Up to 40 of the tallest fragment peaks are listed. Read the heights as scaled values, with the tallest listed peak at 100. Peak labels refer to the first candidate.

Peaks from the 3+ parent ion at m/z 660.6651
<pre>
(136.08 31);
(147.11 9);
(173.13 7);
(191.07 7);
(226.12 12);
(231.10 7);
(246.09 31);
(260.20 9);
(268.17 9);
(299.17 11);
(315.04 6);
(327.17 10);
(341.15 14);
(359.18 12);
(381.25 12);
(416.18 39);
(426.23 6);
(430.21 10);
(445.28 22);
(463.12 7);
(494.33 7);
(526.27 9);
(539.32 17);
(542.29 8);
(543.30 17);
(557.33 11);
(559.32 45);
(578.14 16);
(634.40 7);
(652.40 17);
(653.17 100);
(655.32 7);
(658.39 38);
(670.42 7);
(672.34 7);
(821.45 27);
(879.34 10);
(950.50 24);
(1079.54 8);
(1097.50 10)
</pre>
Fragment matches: y1+ +K (147.11) | y2+ +L (260.20) | y4+ +GQ (445.28) | y5+ +N (559.32) | y6+ +V (658.39) | y7+ +Y (821.45) | y8+ +E (950.50) | y9+ +E (1079.54) | b2+ +MN (246.09) | b3+ +I (359.18) | b4+ +A (430.21) | b5+ +L (543.30) | b6+ +E (672.34) | y5-NH3+ (542.29) | b5-NH3+ (526.27) | b6-NH3+ (655.32) | int(TE) (231.10) | int(NIA) (299.17) | immonium Y (136.08)
Match: MNIALEQTEEYVNGQLK
Match probability: 99%
Modified residues: none | Theoretical neutral mass: 1978.9670 Da | Mass error: +3.3 ppm | Explained intensity: 50% | Backbone bonds with an ion: 13 of 16 | From protein: U6 snRNA-associated Sm-like protein LSm6 (LSM6, P62312)

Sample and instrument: Source organism: Homo sapiens. Tandem mass spectra were obtained by HCD.